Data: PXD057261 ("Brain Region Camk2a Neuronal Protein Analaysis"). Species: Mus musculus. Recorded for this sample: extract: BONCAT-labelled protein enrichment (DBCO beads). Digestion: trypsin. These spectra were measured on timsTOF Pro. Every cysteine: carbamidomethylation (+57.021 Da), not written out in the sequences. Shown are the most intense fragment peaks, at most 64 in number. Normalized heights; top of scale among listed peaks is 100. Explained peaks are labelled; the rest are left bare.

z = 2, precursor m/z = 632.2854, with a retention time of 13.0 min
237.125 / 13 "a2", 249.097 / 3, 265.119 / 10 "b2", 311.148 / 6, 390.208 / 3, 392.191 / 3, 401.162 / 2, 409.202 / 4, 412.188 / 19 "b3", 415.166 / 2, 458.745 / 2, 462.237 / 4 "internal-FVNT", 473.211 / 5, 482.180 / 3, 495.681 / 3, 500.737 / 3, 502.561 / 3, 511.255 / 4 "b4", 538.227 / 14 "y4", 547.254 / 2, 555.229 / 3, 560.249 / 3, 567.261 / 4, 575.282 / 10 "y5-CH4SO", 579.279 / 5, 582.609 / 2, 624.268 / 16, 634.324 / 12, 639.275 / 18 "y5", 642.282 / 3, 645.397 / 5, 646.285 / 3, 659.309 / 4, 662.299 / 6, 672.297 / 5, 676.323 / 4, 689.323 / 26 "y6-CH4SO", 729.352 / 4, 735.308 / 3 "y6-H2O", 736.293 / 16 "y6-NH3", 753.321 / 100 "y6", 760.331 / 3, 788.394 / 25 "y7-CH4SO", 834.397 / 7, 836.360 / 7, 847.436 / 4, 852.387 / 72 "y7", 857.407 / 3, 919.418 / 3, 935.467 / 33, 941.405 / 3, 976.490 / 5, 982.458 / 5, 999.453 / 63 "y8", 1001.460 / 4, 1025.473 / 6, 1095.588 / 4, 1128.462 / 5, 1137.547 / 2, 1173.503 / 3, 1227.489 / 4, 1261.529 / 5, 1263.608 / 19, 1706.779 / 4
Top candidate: TYFVNTEM[+15.9949]SR (confidence 99%)
Molecular formula: C54H82N14O19S; Monoisotopic mass: 1262.5601 Da; Precursor mass error: -3.1 ppm; Matched intensity: 61%; Cleavages seen: 5 of 9; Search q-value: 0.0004; From protein: Adenylate cyclase type 2 (Adcy2, Q80TL1); Species: Mus musculus; Order taken from the database: T1-Y2, E7-R10